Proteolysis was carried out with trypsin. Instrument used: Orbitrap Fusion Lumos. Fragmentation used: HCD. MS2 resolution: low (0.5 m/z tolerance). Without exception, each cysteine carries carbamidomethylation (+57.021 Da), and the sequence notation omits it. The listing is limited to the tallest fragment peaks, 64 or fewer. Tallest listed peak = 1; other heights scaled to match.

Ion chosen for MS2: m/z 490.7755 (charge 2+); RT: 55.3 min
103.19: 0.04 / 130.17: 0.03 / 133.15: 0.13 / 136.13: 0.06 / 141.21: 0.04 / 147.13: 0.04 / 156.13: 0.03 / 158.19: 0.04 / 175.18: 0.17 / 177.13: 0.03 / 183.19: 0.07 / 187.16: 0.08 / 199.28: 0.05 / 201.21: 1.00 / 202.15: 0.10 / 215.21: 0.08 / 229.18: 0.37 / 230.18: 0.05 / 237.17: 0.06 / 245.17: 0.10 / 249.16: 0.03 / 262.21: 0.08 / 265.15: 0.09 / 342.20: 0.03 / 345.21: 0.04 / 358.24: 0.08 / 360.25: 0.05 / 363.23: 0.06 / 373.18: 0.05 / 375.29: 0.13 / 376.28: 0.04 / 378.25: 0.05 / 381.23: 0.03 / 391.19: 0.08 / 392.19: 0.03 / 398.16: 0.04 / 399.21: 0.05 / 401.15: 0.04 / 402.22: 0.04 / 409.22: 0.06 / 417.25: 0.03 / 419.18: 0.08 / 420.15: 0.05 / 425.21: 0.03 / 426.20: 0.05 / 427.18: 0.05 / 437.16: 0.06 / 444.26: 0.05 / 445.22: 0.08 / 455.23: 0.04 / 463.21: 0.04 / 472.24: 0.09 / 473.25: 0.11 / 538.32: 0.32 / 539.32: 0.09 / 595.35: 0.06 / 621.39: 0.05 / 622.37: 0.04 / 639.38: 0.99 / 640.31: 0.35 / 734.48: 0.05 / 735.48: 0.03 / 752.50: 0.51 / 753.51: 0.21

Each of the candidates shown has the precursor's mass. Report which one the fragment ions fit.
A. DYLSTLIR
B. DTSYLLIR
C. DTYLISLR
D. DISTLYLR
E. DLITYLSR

E, i.e. DLITYLSR. Matched b and y ions: 3 for A, 2 for B, 2 for C, 5 for D and 9 for E.

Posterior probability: 99%
Matched peaks:
175.18	y1
262.21	y2
375.29	y3
538.32	y4
639.38	y5
752.50	y6
229.18	b2
342.20	b3
158.19	y1-17
245.17	y2-17
358.24	y3-17
621.39	y5-18
734.48	y6-18
425.21	b4-18
201.21	a2
136.13	imm(Y)
376.28	y3 iso1
539.32	y4 iso1
640.31	y5 iso1
753.51	y6 iso1